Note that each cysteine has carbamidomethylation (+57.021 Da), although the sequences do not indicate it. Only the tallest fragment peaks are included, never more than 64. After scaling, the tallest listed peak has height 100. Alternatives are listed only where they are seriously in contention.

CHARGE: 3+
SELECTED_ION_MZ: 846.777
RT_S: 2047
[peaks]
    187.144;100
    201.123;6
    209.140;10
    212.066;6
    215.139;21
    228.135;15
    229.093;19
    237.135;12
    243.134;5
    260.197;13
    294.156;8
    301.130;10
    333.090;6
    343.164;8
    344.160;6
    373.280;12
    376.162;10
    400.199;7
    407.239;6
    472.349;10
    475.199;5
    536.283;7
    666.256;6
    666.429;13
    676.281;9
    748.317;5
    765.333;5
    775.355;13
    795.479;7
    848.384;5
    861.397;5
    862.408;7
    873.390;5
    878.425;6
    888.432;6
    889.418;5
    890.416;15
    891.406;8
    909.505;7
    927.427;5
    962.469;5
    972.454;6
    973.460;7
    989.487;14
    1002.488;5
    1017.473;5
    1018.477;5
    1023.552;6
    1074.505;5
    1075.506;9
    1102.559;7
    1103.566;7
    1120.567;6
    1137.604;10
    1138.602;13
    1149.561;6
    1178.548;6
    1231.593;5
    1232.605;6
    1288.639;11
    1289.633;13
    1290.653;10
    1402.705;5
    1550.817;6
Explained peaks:
y2 +IK 260.197
y3 +L 373.280
y3(2+) 187.144
y4 +V 472.349
y6 +GH 666.429
y7 +E 795.479
y8 +N 909.505
y9 +N 1023.552
y10 +N 1137.604
b2 +TL 215.139
b7 890.416
b8 +V 989.487
b9 +L 1102.559
b10 +E 1231.593
b11 +G 1288.639
y10-NH3 1120.567
b7-NH3 873.390
b8-NH3 972.454
b19-H2O(2+) 1074.505
HV-CO internal 209.140
LN internal 228.135
NN internal 229.093
HV internal 237.135
LE internal 243.134
GHV internal 294.156
YH internal 301.130
NNF internal 376.162
YHV internal 400.199
GHVL internal 407.239
b9 M+1 1103.566
y10 M+1 1138.602
b10 M+1 1232.605
b11 M+1 1289.633
Sequence: TLNNFYHVLEGINNNEGHVLIK [99%]
Chemical formula: C114H176N32O34 | Calculated mass: 2537.3027 Da | Share of listed intensity explained: 68% | Bonds covered: 14 of 21 | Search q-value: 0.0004 | Protein match: Serine/threonine protein kinase VPS15, putative (PF3D7_0823000, Q8IB64) | Protein positions: 47-68 | Organism: Plasmodium falciparum | Neutral mass: 2537.309 Da | Termini: one end was not made by the enzyme | Residues the ladder does not order: T1-L2, N3-H7, G17-H18, I21-K22

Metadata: The sample derives from Plasmodium falciparum 3D7. Conditions of this sample: treatment: Myc-Trap immunoprecipitation; extract: anti-Myc immunoprecipitate eluate. Digestion was done with trypsin. Acquisition details: instrument Q Exactive HF, fragmentation HCD.